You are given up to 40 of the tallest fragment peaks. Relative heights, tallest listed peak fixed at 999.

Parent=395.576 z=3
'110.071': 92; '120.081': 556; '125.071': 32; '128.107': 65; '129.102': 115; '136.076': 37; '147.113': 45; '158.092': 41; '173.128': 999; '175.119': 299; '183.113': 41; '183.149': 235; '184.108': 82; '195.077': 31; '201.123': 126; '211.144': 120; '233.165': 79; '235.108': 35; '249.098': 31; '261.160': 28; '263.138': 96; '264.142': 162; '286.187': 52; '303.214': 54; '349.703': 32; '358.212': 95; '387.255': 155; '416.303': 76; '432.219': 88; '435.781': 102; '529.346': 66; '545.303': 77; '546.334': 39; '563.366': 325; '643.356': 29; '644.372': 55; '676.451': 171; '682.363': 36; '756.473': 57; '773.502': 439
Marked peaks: 120.081 (imm(F)); 158.092 (y1-NH3); 173.128 (a2); 175.119 (y1); 183.113 (b2-H2O); 183.149 (int PI-CO); 201.123 (b2); 211.144 (int PI); 233.165 (int IF-CO); 261.160 (int IF); 286.187 (y2-NH3); 303.214 (y2); 358.212 (int PIF); 387.255 (y6^2+); 416.303 (y3); 435.781 (y7^2+); 563.366 (y4); 676.451 (y5); 756.473 (y6-NH3); 773.502 (y6)
Candidates, best first:
* SLNPPIFLKR (confident, 99%)
Elemental formula: C56H93N15O13 | Theoretical neutral mass: 1183.7077 Da | Intensity explained: 76% | Cleavages seen: 8 of 9 | Order taken from the database: S1-L2

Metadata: Acquired with HCD fragmentation. These are synthetic peptides, not a digest.